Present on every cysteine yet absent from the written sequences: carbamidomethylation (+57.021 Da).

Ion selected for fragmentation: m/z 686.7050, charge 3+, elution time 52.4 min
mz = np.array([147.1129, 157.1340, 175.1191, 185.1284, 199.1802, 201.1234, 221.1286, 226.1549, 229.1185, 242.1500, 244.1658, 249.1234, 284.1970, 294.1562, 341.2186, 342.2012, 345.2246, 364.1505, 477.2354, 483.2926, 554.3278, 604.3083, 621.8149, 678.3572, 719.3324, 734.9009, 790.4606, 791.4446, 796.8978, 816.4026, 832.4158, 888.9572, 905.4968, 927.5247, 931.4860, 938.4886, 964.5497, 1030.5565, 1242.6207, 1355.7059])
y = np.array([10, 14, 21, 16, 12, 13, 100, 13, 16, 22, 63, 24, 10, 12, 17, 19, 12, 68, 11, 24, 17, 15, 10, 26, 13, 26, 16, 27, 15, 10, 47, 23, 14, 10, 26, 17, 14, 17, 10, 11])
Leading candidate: TFDLLILDEAHHVAPAAPK
Confidence: confident, 99%
Mods: none | Molecular formula: C95H148N24O27 | Theoretical neutral mass: 2057.0946 Da | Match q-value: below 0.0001 | Taxon: Frankia alni | Residues whose order the peaks leave open: T1-F2, D8-A10, H12-V13, P15-A17
Peak identities: 147.1129 is y1 | 244.1658 is y2 | 483.2926 is y5 | 242.1500 is y5(2+) | 554.3278 is y6 | 790.4606 is y8 | 927.5247 is y9 | 1242.6207 is y12 | 621.8149 is y12(2+) | 1355.7059 is y13 | 678.3572 is y13(2+) | 734.9009 is y14(2+) | 791.4446 is y15(2+) | 905.4968 is y17(2+) | 249.1234 is b2 | 364.1505 is b3 | 477.2354 is b4 | 226.1549 is y2-H2O | 221.1286 is a2 | 201.1234 is internal-DL-CO | 229.1185 is internal-DL | 342.2012 is internal-DLL
Probably co-isolated: GAIVVVLDSGDGLR/2 at m/z 685.89, with 175.1191 is y1 | 341.2186 is b4 | 345.2246 is y3 | 604.3083 is y6 | 719.3324 is y7 | 832.4158 is y8 | 931.4860 is y9 | 1030.5565 is y10

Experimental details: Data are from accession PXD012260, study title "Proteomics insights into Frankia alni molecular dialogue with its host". organism=Frankia alni ACN14a. The sample: strain: ACN14a. Digestion: trypsin. The measurements were made on Q Exactive.